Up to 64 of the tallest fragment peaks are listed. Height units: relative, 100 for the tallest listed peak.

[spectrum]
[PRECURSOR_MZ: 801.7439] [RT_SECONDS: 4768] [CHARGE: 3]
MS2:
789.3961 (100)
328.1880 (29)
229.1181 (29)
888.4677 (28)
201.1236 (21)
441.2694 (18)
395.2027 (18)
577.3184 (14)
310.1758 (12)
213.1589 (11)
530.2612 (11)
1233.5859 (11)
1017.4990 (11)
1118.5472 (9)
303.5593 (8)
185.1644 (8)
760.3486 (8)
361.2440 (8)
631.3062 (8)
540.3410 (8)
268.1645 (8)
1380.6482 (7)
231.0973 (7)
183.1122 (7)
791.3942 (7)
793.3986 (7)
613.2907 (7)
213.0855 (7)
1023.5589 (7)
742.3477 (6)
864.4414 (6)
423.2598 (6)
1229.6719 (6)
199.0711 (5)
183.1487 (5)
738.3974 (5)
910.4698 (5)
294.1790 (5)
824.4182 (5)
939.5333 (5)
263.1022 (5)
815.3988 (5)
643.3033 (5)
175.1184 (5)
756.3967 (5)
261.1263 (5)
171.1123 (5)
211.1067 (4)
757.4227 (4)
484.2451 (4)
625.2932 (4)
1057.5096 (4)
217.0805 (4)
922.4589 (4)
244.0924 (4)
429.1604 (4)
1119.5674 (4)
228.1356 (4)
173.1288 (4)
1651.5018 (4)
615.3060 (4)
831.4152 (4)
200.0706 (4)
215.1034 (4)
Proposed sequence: EVVIVDTPGLFDTEVPDSETLK, firm
Elemental formula: C107H171N23O39; Calculated monoisotopic mass: 2402.2105 Da; Error: -0.2 ppm; Backbone bonds with an ion: 13 of 21
Fragment matches:
y(7): 789.3961
b(3): 328.1880
b(2): 229.1181
y(8): 888.4677
a(2): 201.1236
b(4): 441.2694
y(7)++: 395.2027
y(5): 577.3184
b(3)-H2O: 310.1758
int. VI: 213.1589
int. PGLFD: 530.2612
y(11): 1233.5859
y(9): 1017.4990
y(10): 1118.5472
int. VI-CO: 185.1644
y(3): 361.2440
int. PGLFDT: 631.3062
b(5): 540.3410
int. PGL: 268.1645
y(12): 1380.6482
int. TE: 231.0973
int. PD: 213.0855
b(10): 1023.5589
b(4)-H2O: 423.2598
int. DT-H2O: 199.0711
b(7)-H2O: 738.3974
y(15)++: 824.4182
int. FD: 263.1022
y(15)-H2O++: 815.3988
int. GL: 171.1123
b(2)-H2O: 211.1067
int. DT: 217.0805
int. PDSE: 429.1604
int. VD: 215.1034

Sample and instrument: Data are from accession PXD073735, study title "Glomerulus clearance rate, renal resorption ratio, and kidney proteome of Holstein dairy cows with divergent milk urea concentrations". Sample from Bos taurus. Sample conditions: strain: German Holstein; material: kidney cortex and medulla; medium: total mixed ration, 15% crude protein. Enzymatic digestion was performed using trypsin. Acquisition instrument: Q Exactive HF.